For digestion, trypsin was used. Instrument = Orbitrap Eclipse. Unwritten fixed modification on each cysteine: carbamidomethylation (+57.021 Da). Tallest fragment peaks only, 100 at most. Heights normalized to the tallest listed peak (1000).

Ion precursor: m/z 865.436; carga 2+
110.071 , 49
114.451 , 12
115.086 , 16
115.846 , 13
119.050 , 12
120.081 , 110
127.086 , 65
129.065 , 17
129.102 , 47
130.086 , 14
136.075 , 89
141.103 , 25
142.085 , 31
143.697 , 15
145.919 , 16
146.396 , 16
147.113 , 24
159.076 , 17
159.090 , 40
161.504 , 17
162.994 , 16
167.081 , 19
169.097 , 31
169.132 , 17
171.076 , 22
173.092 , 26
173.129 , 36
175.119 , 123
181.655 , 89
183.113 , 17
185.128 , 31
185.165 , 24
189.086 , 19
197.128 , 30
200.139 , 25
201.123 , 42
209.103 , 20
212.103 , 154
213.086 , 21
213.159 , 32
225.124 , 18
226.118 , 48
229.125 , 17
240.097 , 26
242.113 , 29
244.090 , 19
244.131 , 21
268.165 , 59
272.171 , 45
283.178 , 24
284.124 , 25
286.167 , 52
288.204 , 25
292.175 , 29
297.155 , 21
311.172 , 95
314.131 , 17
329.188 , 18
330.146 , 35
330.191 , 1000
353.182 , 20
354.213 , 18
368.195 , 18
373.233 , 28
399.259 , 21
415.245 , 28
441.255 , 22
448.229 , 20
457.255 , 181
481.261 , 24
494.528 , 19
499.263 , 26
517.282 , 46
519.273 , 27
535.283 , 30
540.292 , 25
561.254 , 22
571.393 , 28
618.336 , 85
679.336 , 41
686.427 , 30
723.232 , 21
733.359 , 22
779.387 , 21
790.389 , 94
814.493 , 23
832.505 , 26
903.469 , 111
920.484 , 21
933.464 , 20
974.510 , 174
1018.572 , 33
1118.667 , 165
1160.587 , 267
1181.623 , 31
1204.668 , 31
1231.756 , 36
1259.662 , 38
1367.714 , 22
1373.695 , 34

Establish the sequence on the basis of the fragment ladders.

The neutral mass calculated from the precursor m/z 865.436 and charge 2+ is 1728.857 Da.

y ions: C-terminus first, starting mass water plus a proton (19.018):
y1 175.119: +156.101 = R
y3 448.229: +273.110 = tentatively C(+57.02) + L/I, or S + W, order unknown
y4 519.273: +71.044 = A
y5 618.336: +99.063 = V
y6 733.359: +115.023 = D
y7 790.389: +57.030 = G
y8 903.469: +113.080 = L/I
y9 974.510: +71.041 = A
y10 1160.587: +186.077 = W
y11 1259.662: +99.075 = V
y12 1373.695: +114.033 = N
Remainder from the last y ion to MH+: 356.17 = an unassigned stretch

Combined: (356.17 Da)NVWALGDVA(273.110 Da)R. These steps give only the mass of each gap. Leu and Ile weigh the same, so both are written L.

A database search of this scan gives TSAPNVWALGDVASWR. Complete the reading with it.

TSAP accounts for the 356.17 gap (calc. 356.170).
SW accounts for the 273.110 gap (calc. 273.111).
Calculated mass 1728.858 Da; observed 1728.857 Da.

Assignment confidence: high, 99%
Peak labels: 1160.59 [y10], 974.51 [y9], 175.12 [y1], 903.47 [y8], 311.17 [internal-PNV], 790.39 [y7], 618.34 [y5], 159.09 [W immonium], 1259.66 [y11], 1373.70 [y12], 242.11 [b3-H2O], 519.27 [y4], 171.08 [b2-H2O], 733.36 [y6], 448.23 [y3], 189.09 [b2]